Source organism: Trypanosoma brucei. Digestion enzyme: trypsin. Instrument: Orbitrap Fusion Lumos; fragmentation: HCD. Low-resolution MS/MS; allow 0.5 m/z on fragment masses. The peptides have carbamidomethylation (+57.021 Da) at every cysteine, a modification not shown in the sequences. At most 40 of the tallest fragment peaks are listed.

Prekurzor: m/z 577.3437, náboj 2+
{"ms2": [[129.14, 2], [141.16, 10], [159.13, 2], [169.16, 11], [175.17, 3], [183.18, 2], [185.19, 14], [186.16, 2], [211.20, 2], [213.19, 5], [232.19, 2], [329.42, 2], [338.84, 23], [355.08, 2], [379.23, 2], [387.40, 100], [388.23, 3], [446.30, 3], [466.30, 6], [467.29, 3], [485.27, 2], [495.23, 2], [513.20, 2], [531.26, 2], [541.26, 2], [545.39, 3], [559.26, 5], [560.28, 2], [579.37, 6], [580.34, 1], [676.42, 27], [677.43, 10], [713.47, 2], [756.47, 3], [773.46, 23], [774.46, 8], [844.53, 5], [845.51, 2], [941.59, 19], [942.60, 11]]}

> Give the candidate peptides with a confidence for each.
LVPAPPLSFGR
Estimated probability: 0.99

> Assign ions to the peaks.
{"y1": 175.17, "a2": 185.19, "b2": 213.19, "y2": 232.19, "y6(2+)": 338.84, "y3": 379.23, "y7(2+)": 387.40, "y4": 466.30, "y5": 579.37, "y5 13C": 580.34, "y6": 676.42, "y6 13C": 677.43, "y7-NH3": 756.47, "y7": 773.46, "y7 13C": 774.46, "y8": 844.53, "y8 13C": 845.51, "y9": 941.59, "y9 13C": 942.60}